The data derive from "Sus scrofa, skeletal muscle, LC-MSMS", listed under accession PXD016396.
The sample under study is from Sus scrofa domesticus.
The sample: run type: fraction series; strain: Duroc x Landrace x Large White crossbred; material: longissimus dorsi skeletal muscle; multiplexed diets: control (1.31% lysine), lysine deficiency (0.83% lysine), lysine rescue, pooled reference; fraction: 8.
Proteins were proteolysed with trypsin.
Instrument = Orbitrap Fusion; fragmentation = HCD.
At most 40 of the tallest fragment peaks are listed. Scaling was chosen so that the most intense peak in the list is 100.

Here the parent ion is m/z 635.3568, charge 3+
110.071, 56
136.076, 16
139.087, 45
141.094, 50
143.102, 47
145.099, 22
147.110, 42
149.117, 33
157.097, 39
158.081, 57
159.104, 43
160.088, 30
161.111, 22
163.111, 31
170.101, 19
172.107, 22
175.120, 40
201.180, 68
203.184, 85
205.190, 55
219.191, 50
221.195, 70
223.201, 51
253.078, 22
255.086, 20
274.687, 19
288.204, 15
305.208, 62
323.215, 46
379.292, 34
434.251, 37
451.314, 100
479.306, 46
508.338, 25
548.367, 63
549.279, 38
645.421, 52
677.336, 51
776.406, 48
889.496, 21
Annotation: 451.314 [y(1)]; 548.367 [y(2)]; 274.687 [y(2)^2+]; 645.421 [y(3)]; 323.215 [y(3)^2+]; 434.251 [b(1)]; 549.279 [b(2)]; 677.336 [b(3)]; 776.406 [b(4)]; 889.496 [b(5)]
Best candidate: [+304.2054]-EDQVLQQNPPK[+304.2054] [99%]
Mods: an iTRAQ 8-plex tag on the N-terminus and an iTRAQ 8-plex tag on K11
Precursor error: -7.3 ppm
Explained intensity: 28%
Backbone bonds with an ion: 8 of 10
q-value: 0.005
Observed mass: 1903.049 Da
Order not shown by the fragments: Q6-N8